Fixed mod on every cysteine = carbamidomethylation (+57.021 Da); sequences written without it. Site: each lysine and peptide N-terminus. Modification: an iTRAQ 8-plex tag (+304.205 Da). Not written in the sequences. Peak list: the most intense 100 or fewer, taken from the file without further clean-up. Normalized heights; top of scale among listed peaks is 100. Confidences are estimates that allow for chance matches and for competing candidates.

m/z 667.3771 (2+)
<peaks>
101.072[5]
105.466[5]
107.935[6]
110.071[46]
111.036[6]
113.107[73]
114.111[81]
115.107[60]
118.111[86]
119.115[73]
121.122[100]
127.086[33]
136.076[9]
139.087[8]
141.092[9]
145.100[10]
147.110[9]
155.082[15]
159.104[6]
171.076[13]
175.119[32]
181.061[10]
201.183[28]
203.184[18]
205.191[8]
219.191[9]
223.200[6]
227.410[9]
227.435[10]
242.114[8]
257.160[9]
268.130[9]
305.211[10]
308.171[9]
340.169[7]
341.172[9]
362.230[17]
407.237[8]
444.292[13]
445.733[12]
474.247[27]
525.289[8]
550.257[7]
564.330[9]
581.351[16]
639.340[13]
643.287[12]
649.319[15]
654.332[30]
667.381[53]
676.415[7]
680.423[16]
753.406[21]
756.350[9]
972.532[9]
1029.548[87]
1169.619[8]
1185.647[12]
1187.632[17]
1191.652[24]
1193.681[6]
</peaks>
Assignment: GYEVHGIVR
Confidence in the match: high
PTMs: only the fixed ones | Formula: C53[13C]7H96N17[15N]O16 | Theoretical neutral mass: 1332.7457 Da | Backbone bonds with an ion: 7 of 8 | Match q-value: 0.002 | Protein's organism: Capra hircus
Ion assignments: 110.071 -> immonium H; 113.107 -> tag reporter; 114.111 -> tag reporter; 115.107 -> tag reporter; 118.111 -> tag reporter; 119.115 -> tag reporter; 121.122 -> tag reporter; 136.076 -> immonium Y; 175.119 -> y1; 257.160 -> y2-NH3; 305.211 -> whole tag; 308.171 -> int. HGI; 362.230 -> b1; 407.237 -> int. VHGI; 444.292 -> y4; 445.733 -> b5 2+; 474.247 -> b6 2+; 525.289 -> b2; 564.330 -> y5-NH3; 581.351 -> y5; 654.332 -> b3; 667.381 -> p 2+; 680.423 -> y6; 753.406 -> b4; 972.532 -> y8

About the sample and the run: Species: Capra hircus. Experimental condition: strain: Anhui white goat; material: ovary; itraq mix: prepubertal and pubertal ovaries. Digested with trypsin. Instrument | Q Exactive HF.